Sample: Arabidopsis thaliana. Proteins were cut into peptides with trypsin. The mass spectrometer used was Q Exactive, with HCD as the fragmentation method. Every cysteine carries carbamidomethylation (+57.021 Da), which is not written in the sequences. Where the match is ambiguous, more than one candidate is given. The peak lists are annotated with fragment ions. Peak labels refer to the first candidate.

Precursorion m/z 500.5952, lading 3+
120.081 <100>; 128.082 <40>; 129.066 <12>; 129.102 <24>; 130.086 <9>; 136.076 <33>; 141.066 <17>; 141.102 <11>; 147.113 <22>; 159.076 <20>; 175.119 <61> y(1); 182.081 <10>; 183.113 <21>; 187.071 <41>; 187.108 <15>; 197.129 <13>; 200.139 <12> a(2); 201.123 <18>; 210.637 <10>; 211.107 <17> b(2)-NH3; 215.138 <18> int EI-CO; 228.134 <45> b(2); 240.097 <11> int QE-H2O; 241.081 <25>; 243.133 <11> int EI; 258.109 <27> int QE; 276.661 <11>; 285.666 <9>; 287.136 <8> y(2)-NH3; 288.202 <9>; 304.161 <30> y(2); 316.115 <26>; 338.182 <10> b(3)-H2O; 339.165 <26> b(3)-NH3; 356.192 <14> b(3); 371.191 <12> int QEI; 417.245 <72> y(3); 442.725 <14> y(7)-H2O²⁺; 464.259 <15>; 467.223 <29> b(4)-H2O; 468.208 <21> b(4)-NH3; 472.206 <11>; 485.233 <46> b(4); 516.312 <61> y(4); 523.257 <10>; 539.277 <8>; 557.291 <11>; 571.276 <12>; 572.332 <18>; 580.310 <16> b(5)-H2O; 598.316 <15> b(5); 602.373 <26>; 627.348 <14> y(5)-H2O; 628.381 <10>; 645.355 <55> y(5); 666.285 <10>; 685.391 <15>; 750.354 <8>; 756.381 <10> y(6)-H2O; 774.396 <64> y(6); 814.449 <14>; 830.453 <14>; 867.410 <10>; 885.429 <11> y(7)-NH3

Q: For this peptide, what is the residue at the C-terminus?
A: Arginine, i.e. R.

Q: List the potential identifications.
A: QVQEIQEEVLER
Chance of being right: 99%

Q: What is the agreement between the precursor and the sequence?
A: With a calculated m/z of 500.5949, the error comes to +0.7 ppm.

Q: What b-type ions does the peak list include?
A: b2, b3, b4 and b5.

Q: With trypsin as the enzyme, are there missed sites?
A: None present.